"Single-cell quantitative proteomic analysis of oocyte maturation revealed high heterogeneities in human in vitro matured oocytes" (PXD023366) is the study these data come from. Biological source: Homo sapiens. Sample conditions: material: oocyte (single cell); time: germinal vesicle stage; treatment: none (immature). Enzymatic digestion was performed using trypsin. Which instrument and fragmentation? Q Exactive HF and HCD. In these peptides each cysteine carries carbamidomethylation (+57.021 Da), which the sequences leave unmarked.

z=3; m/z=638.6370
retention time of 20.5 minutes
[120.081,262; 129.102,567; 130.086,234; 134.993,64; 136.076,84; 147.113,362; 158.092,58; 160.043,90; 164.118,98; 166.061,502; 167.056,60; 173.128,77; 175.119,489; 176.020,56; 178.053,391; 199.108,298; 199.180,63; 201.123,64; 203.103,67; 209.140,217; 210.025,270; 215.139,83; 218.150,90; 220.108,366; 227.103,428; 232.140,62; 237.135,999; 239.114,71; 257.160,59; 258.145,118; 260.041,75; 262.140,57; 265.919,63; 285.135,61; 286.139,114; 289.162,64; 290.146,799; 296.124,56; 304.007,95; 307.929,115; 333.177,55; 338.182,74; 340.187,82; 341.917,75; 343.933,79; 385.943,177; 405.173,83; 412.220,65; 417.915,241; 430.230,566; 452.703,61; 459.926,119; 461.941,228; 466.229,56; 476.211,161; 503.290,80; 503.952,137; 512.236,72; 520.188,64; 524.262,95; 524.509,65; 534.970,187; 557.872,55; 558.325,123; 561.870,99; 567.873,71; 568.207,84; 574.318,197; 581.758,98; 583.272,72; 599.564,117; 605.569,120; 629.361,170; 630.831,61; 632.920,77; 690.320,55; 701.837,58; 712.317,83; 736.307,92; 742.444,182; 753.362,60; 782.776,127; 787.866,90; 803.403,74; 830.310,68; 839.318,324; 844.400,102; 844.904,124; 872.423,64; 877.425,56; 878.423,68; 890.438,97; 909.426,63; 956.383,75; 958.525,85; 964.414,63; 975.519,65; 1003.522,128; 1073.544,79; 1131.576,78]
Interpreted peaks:
y1-H2O 129.102
y4 430.230
b2 227.103
y1 147.113
a2 199.108
y1-NH3 130.086
y7 742.444
y6 629.361
y16++ isotope 844.904
y5 558.325
y2-H2O 258.145
LGD internal 286.139
y16++ 844.400
y15++ 787.866
y9 958.525
b7 712.317
b3 340.187
y10 1073.544
b9 956.383
b6 583.272
b5 512.236
y4-H2O 412.220
y13++ 701.837
y3 333.177
Peptide call: PELGDAEEDSELAKPGEK - 99%
PTMs: none; Chemical formula: C80H128N20O34; Mass error: -0.5 ppm; Backbone bonds with an ion: 13 of 17; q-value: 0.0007; From protein: NACHT, LRR and PYD domains-containing protein 7 (NLRP7, Q8WX94); Position in protein: 103-120; Protein's organism: Homo sapiens; Measured neutral mass: 1912.889 Da; Peptide ends: one end was not made by the enzyme